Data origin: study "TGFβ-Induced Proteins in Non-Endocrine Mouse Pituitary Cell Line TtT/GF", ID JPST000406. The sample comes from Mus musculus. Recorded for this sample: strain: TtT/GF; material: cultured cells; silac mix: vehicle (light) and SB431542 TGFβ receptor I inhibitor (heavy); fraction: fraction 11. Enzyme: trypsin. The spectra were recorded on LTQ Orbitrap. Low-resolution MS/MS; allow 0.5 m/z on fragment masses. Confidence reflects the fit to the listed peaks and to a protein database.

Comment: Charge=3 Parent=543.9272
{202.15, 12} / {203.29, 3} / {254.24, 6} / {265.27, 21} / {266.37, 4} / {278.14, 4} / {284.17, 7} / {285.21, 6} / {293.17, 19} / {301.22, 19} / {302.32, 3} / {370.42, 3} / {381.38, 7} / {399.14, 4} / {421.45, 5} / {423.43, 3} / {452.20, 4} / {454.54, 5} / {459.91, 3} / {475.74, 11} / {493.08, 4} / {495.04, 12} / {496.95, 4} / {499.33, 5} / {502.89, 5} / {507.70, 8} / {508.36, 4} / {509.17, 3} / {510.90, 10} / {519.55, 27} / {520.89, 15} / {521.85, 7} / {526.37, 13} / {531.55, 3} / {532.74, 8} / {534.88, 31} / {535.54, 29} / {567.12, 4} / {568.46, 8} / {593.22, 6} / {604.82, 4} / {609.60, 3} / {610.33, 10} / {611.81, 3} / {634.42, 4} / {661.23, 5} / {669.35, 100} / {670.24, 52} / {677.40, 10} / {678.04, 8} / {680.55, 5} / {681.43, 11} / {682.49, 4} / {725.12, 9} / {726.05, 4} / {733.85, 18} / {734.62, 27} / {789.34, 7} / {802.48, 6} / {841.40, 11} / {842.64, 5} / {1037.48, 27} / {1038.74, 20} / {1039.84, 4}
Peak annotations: 254.24 = y2, 293.17 = b2, 421.45 = y7++, 510.90 = b8++, 519.55 = y9++, 568.46 = b9++, 593.22 = b4, 610.33 = y5, 669.35 = y11++, 681.43 = y6, 682.49 = y6 M+1, 733.85 = y12++, 789.34 = b6, 841.40 = y7, 1037.48 = y9
First choice: YEYHPVC[Carbamidomethyl]ADLQTK[Label:13C(6)]
Certainty: confident
Modified residues: carbamidomethylation on C7 and a heavy SILAC label on K13; Elemental formula: C66[13C]6H106N18O23S; Theoretical neutral mass: 1628.7600 Da; Intensity explained: 38%; Bonds covered: 8 of 12; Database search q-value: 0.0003; Source protein: MICOS complex subunit Mic19 (Chchd3, Q9CRB9); Protein's organism: Mus musculus; Measured neutral mass: 1628.760 Da; Residues the ladder does not order: Y3-H4, P5-V6, L10-Q11, T12-K13